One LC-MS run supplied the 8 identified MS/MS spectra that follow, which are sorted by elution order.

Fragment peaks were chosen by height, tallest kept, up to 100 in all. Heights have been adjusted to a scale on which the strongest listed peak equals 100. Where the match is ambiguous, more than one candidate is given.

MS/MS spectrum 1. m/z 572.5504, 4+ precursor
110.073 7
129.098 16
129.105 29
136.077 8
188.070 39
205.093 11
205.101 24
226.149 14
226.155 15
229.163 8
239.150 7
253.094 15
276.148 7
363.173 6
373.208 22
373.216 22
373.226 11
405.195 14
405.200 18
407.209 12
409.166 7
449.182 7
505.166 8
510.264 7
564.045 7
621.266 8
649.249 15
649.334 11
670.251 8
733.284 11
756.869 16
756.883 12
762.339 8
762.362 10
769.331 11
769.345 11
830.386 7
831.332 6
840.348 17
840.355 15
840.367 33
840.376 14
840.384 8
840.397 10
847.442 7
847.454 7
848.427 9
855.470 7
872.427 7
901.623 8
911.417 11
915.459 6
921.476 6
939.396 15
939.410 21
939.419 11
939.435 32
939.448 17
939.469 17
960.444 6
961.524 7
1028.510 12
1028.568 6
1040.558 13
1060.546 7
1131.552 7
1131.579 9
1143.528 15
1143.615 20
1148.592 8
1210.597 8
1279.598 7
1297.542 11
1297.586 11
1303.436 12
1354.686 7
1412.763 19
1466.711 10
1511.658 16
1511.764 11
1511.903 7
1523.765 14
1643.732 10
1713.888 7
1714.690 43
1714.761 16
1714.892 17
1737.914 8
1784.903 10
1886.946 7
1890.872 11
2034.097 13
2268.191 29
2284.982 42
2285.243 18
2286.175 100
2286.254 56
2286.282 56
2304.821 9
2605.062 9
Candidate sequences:
- DHGTTHLINAAKLDEANLPKE (90%)
Calculated mass: 2286.1604 Da
Precursor error: +5.3 ppm
Bond coverage: 10 of 20
Protein's organism: Homo sapiens
Stretches of unproven order: D1-H2, G3-H6, N9-A10, D14-L18, K20-E21
Ions assigned: 110.073 = imm(H), 253.094 = b2, 276.148 = y2, 373.208 = y3, 621.266 = a6, 649.249 = b6, 762.362 = b7, 915.459 = y8, 1028.510 = y9, 1060.546 = b10, 1131.552 = b11, 1210.597 = y11-NH3, 1354.686 = b13-H2O, 1412.763 = y13, 1784.903 = b17-NH3

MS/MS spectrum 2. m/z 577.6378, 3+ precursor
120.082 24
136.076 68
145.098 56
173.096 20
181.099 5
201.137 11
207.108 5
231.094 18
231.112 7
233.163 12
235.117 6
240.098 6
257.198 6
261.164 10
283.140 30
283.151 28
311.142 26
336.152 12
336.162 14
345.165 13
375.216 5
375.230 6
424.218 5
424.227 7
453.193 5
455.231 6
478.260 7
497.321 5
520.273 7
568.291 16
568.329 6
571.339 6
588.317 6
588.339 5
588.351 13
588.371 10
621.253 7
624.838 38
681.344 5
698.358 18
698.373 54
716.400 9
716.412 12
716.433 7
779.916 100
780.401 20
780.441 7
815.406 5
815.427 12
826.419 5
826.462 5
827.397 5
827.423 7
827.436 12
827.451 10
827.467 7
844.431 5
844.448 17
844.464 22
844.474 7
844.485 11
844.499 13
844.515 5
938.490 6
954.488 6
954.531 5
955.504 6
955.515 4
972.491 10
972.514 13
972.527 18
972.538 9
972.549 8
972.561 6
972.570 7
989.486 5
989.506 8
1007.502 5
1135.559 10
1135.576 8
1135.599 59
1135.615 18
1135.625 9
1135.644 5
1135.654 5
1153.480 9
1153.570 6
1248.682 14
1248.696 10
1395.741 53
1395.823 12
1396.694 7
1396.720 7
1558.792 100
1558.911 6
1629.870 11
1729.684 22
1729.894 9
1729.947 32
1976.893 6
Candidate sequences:
- TAYFLYQQQGRLDK (99%)
Calculated mass: 1729.8788 Da
Precursor error: +7.4 ppm
Bond coverage: 10 of 13
Protein's organism: Homo sapiens
Stretches of unproven order: G10-R11, L12-K14
Ions assigned: 120.082 = imm(F), 136.076 = imm(Y), 145.098 = a2, 173.096 = b2, 233.163 = FL-CO internal, 261.164 = FL internal, 283.140 = YF-CO internal, 311.142 = YF internal, 336.152 = b3, 375.230 = y3, 424.227 = YFL internal, 478.260 = y8-NH3++, 520.273 = y12+++, 568.291 = y9++, 571.339 = y5-NH3, 588.351 = y5, 624.838 = y10++, 698.373 = y11++, 716.400 = y6, 779.916 = y12++, 815.427 = y13++, 826.462 = y7-H2O, 827.436 = y7-NH3, 844.464 = y7, 954.531 = y8-H2O, 955.504 = y8-NH3, 972.527 = y8, 1135.576 = y9, 1248.682 = y10, 1395.741 = y11, 1558.792 = y12, 1629.870 = y13

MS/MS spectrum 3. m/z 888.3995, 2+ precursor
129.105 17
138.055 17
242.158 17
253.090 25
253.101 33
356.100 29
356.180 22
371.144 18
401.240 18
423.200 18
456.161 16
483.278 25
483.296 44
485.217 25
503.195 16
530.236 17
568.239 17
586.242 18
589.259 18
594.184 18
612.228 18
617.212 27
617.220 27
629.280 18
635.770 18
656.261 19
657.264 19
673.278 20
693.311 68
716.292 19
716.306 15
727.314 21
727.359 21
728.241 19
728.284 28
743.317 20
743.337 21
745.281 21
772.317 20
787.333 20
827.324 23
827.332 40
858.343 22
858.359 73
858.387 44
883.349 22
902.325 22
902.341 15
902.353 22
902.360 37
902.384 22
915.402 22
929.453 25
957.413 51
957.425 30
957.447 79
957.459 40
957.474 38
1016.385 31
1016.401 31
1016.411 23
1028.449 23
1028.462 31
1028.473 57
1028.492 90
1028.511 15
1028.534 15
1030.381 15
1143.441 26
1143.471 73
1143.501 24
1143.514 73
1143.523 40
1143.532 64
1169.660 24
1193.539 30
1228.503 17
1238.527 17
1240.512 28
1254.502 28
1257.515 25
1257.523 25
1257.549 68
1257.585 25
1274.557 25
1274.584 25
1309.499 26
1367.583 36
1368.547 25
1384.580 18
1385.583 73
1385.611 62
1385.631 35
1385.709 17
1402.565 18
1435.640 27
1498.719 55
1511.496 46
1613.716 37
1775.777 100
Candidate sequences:
- IQNFCHDVADNQIDSG (99%)
Calculated mass: 1774.7581 Da
Precursor error: +14.8 ppm
Bond coverage: 11 of 15
Protein's organism: Homo sapiens
Stretches of unproven order: I1-Q2, F4-H6, S15-G16
Ions assigned: 242.158 = b2, 356.100 = CHD internal, 356.180 = b3, 423.200 = HDVA internal, 589.259 = b5-NH3, 629.280 = b11++, 693.311 = b12++, 743.337 = b6, 858.359 = b7, 957.425 = b8, 1016.411 = y10-NH3, 1028.462 = b9, 1143.501 = b10, 1240.512 = b11-NH3, 1257.523 = b11, 1367.583 = b12-H2O, 1368.547 = b12-NH3, 1385.583 = b12, 1402.565 = y13-H2O, 1498.719 = b13, 1613.716 = b14, 1775.777 = precursor

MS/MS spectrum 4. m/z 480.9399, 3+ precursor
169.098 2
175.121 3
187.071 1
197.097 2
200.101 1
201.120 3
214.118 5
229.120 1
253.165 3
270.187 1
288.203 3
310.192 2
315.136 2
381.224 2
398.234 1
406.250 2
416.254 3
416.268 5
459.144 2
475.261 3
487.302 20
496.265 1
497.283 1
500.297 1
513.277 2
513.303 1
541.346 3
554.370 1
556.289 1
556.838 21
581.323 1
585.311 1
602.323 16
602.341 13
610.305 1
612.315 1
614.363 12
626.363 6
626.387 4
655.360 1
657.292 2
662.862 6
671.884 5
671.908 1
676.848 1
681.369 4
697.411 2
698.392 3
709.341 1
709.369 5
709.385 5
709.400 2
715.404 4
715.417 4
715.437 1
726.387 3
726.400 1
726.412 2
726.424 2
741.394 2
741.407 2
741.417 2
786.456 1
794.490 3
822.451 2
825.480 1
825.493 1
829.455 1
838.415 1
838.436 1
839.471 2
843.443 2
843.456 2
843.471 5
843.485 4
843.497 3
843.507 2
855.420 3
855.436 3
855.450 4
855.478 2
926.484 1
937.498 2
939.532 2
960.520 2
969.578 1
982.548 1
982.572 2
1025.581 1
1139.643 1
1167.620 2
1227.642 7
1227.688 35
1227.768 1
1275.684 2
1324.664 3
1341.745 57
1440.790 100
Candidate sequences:
- VNDLRGALDAQLR (99%)
Calculated mass: 1439.7845 Da
Precursor error: +9.3 ppm
Bond coverage: 12 of 12
Protein's organism: Homo sapiens
Stretches of unproven order: none
Ions assigned: 175.121 = y1, 187.071 = DA internal, 197.097 = b2-NH3, 200.101 = AQ internal, 214.118 = b2, 229.120 = DL internal, 288.203 = y2, 315.136 = DAQ internal, 416.268 = y3, 475.261 = precursor-NH3+++, 487.302 = y4, 500.297 = y9++, 513.277 = b10++, 556.838 = y10++, 581.323 = b5-NH3, 585.311 = y5-NH3, 602.323 = y5, 614.363 = y11++, 655.360 = b6, 662.862 = y12-NH3++, 697.411 = y6-H2O, 698.392 = y6-NH3, 709.369 = b7-NH3, 715.404 = y6, 726.387 = b7, 786.456 = y7, 822.451 = b8-NH3, 825.480 = y8-H2O, 839.471 = b8, 843.471 = y8, 937.498 = b9-NH3, 982.548 = y9-NH3, 1025.581 = b10, 1227.688 = y11, 1324.664 = y12-NH3, 1341.745 = y12, 1440.790 = precursor

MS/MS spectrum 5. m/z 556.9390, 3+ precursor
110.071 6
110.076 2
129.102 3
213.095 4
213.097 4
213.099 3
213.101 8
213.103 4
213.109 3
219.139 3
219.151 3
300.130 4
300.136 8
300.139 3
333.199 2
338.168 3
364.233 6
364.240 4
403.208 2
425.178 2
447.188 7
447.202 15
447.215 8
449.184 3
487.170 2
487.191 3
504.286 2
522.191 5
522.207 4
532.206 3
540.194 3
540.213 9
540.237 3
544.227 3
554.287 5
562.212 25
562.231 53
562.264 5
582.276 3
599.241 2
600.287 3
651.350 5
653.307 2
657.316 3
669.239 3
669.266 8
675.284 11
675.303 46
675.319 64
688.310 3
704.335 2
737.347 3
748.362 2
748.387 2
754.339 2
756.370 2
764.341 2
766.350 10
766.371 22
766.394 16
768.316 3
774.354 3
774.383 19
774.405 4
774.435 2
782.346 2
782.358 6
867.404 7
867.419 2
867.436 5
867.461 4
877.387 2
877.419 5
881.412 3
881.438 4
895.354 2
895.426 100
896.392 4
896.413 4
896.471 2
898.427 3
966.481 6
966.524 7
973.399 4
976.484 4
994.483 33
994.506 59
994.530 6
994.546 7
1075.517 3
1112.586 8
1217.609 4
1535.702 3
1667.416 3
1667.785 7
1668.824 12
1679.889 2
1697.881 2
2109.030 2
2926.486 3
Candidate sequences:
- IIHGTEDEVIDFSHG (99%)
Calculated mass: 1667.7791 Da
Precursor error: +9.6 ppm
Bond coverage: 9 of 14
Stretches of unproven order: I1-H3, G4-E6, H14-G15
Ions assigned: 110.071 = imm(H), 213.099 = y2, 300.130 = y3, 338.168 = y6++, 364.233 = b3, 425.178 = HGTE internal, 447.202 = y4, 487.191 = DFSH internal, 504.286 = b5-H2O, 544.227 = y5-H2O, 554.287 = b10++, 562.231 = y5, 651.350 = b6, 653.307 = y12++, 657.316 = y6-H2O, 675.303 = y6, 748.362 = b7-H2O, 756.370 = y7-H2O, 766.371 = b7, 774.383 = y7, 867.419 = a8, 877.419 = b8-H2O, 895.426 = b8, 966.481 = a9, 976.484 = b9-H2O, 994.483 = b9

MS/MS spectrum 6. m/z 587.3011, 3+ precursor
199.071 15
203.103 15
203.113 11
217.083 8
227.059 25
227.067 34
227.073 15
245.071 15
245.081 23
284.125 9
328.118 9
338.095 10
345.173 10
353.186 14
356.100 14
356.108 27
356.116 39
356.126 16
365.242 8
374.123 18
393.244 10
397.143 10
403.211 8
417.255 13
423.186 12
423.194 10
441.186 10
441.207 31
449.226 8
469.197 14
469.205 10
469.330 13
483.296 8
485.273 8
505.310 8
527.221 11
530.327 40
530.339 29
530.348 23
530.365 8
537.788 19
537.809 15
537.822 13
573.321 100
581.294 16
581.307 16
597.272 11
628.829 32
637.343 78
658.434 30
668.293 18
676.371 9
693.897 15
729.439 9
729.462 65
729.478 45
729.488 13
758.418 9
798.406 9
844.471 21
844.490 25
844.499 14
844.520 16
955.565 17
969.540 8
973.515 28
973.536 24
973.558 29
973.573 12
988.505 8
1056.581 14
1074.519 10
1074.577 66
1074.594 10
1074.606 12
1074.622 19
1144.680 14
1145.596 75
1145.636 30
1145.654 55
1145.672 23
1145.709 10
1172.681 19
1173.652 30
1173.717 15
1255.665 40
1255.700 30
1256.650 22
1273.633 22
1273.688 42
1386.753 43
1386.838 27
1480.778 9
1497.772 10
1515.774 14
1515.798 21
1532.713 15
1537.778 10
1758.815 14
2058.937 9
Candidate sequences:
- EDELQATEDAKLRLE (99%)
Calculated mass: 1758.8636 Da
Precursor error: +10.2 ppm
Bond coverage: 11 of 14
Stretches of unproven order: E1-D2, R13-E15
Ions assigned: 217.083 = a2, 227.067 = b2-H2O, 245.081 = b2, 356.108 = b3-H2O, 365.242 = y6++, 374.123 = b3, 417.255 = y3, 469.197 = b4-H2O, 469.330 = AKLR internal, 530.327 = y4, 537.788 = y9++, 573.321 = y10++, 581.294 = precursor-H2O+++, 597.272 = b5-H2O, 628.829 = y11-NH3++, 637.343 = y11++, 658.434 = y5, 668.293 = b6-H2O, 693.897 = y12++, 729.462 = y6, 758.418 = y13++, 798.406 = b14-NH3++, 844.490 = y7, 955.565 = y8-H2O, 973.536 = y8, 1056.581 = y9-H2O, 1074.577 = y9, 1145.636 = y10, 1255.665 = y11-H2O, 1256.650 = y11-NH3, 1273.688 = y11, 1386.753 = y12, 1497.772 = y13-H2O, 1515.798 = y13

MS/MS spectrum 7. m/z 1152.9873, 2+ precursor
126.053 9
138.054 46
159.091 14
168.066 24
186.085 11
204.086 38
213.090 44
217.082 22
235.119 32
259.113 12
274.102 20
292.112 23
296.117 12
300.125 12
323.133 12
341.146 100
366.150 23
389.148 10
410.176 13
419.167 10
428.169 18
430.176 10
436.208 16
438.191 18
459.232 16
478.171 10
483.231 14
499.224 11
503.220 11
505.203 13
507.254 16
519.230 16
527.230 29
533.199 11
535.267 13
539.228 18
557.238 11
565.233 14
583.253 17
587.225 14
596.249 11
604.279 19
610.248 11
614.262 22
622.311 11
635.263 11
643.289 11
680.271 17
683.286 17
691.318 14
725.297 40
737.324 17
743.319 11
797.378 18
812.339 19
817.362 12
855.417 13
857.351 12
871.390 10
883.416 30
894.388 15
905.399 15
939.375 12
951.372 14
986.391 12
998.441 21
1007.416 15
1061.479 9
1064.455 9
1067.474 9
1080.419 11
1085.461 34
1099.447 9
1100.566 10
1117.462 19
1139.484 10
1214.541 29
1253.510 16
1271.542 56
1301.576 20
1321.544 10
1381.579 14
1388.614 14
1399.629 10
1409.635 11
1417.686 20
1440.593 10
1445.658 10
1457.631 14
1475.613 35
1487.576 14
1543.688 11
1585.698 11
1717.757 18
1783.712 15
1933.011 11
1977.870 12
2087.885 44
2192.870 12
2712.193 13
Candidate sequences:
- ESPDQWSSSSPHSNVSDWSEG (99%)
Calculated mass: 2303.9203 Da
Precursor error: +17.2 ppm
Bond coverage: 10 of 20
Protein's organism: Homo sapiens
Stretches of unproven order: E1-S2, P3-Q5, H12-V15, S16-W18, S19-G21
Ions assigned: 159.091 = imm(W), 217.082 = b2, 274.102 = y3-H2O, 292.112 = y3, 300.125 = SPD internal, 436.208 = PHSN internal, 539.228 = b5-H2O, 557.238 = b5, 622.311 = PHSNVS internal, 680.271 = y6, 725.297 = b6-H2O, 743.319 = b6, 812.339 = b7-H2O, 905.399 = b17-H2O++, 986.391 = b9-H2O, 998.441 = b18-H2O++, 1007.416 = b18++, 1099.447 = y10-H2O, 1117.462 = y10, 1214.541 = y11, 1301.576 = y12, 1388.614 = y13, 1457.631 = y14-H2O, 1475.613 = y14

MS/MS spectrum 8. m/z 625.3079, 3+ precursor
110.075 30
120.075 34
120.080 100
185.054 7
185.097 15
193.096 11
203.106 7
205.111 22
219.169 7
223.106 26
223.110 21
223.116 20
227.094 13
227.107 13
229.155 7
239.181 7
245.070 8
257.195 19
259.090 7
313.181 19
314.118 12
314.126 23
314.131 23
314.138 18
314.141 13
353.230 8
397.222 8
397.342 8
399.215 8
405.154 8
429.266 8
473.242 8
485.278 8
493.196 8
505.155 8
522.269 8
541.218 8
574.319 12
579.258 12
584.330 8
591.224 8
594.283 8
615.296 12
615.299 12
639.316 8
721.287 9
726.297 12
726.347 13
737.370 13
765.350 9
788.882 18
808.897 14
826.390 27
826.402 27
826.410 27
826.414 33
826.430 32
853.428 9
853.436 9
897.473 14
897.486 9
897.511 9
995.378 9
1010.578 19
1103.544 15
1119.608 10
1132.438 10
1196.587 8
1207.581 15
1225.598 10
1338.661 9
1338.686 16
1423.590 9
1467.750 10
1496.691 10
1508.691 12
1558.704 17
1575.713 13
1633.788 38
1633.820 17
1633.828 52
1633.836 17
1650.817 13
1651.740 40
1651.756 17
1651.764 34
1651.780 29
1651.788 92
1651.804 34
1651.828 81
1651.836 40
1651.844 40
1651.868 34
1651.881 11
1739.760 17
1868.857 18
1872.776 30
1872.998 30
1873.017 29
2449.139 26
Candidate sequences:
- SPELKNLDLHGSTDSGFG (90%)
Calculated mass: 1872.8854 Da
Precursor error: +8.8 ppm
Bond coverage: 6 of 17
Protein's organism: Homo sapiens
Stretches of unproven order: S1-P2, L4-D8, G11-G16, F17-G18
Ions assigned: 110.075 = imm(H), 120.080 = imm(F), 185.097 = b2, 223.106 = y2, 314.138 = b3, 485.278 = ELKN internal, 574.319 = b10++, 594.283 = b11-NH3++, 788.882 = b15-H2O++, 826.402 = b16++, 897.473 = b8, 1010.578 = b9, 1633.788 = b16-H2O, 1651.788 = b16

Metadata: Sampled organism(s): Homo sapiens. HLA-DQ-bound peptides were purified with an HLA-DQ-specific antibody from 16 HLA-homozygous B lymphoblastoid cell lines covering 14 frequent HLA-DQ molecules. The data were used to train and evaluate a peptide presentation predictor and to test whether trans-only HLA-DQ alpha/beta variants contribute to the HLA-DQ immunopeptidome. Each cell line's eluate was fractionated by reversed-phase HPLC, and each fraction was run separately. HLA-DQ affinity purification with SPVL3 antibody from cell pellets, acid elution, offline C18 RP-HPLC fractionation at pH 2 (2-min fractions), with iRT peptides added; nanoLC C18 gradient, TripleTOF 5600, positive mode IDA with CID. No protease step here; the peptides were measured undigested. Instrument: TripleTOF 5600.